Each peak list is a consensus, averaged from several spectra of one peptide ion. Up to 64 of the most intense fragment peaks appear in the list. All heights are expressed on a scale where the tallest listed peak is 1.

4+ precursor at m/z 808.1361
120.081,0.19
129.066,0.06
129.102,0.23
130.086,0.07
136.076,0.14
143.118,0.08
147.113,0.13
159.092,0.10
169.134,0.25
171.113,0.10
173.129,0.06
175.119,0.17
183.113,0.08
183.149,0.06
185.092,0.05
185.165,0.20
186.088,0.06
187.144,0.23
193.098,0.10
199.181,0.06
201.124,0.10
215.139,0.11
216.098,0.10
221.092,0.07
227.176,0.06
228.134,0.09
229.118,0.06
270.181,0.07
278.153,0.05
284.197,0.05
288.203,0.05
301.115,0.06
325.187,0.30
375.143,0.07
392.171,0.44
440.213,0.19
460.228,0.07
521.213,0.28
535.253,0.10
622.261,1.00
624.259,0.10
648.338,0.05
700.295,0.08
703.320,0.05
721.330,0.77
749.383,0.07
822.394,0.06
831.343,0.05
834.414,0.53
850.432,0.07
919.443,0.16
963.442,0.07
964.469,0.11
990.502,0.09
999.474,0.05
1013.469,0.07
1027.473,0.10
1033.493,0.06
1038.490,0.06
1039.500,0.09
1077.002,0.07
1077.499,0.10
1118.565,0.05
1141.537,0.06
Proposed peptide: AGVPVQDM(+15.99)EMWQFHPTGIAGAGVLVTEGC(+57.02)R, 45% or AGVPVQDMEM(+15.99)WQFHPTGIAGAGVLVTEGC(+57.02)R, 45%
The site of the modification is ambiguous.
Source protein: Succinate dehydrogenase flavoprotein subunit (sdhA, P0AC41); Residues: 229-258; Organism: Escherichia coli
Peak assignments (top candidate): 175.12 [y1] | 392.17 [y3] | 521.21 [y4] | 622.26 [y5] | 721.33 [y6] | 834.41 [y7] | 990.50 [y9] | 1118.57 [y11] | 129.07 [b2] | 228.13 [b3] | 325.19 [b4] | 375.14 [y3-NH3] | 703.32 [y6-H2O] | 143.12 [int(GI-CO)] | 171.11 [int(GI)] | 173.13 [int(VT-CO)] | 183.11 [int(VT-H2O)] | 186.09 [int(GAG)] | 201.12 [int(VT)] | 270.18 [int(GVL)] | 440.21 [int(PVQD)] | 120.08 [F immonium] | 159.09 [W immonium]

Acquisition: Source organism: Escherichia coli. The method of fragmentation was HCD.